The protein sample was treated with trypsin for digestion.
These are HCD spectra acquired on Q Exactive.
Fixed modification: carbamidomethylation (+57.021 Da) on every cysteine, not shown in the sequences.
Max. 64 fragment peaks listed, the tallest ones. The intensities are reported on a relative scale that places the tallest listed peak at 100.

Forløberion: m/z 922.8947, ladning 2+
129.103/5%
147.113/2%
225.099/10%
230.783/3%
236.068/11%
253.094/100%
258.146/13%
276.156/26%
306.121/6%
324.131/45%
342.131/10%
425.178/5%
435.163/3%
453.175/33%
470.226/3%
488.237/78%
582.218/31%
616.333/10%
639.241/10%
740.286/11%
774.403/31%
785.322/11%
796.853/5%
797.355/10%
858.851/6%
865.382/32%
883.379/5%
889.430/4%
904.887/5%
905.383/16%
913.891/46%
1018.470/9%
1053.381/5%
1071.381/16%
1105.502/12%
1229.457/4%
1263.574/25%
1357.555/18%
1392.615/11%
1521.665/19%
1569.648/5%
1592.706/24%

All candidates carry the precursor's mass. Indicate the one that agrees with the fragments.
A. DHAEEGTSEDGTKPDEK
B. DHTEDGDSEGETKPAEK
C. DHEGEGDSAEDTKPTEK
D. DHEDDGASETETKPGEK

Candidate A, DHAEEGTSEDGTKPDEK. Matched fragment ions of the b and y series: 25 for A, 8 for B, 8 for C and 8 for D.

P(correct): 99%
Interpreted peaks: b2 253.09; y4 488.24; p-H2O^2 913.89; b3 324.13; b4 453.18; y16^2 865.38; b5 582.22; y7 774.40; y2 276.16; y12 1263.57; y15 1592.71; y14 1521.67; b13 1357.56; b10 1071.38; y2-H2O 258.15; y10 1105.50; b15^2 785.32; y13 1392.62; b7 740.29; int. PDE 342.13; y5 616.33; b6 639.24; a2 225.10; y9 1018.47; b3-H2O 306.12; y1-H2O 129.10; b15 1569.65; y15^2 796.85; b10-H2O 1053.38; a4 425.18; y8 889.43; b12 1229.46; b4-H2O 435.16; y4-H2O 470.23; y1 147.11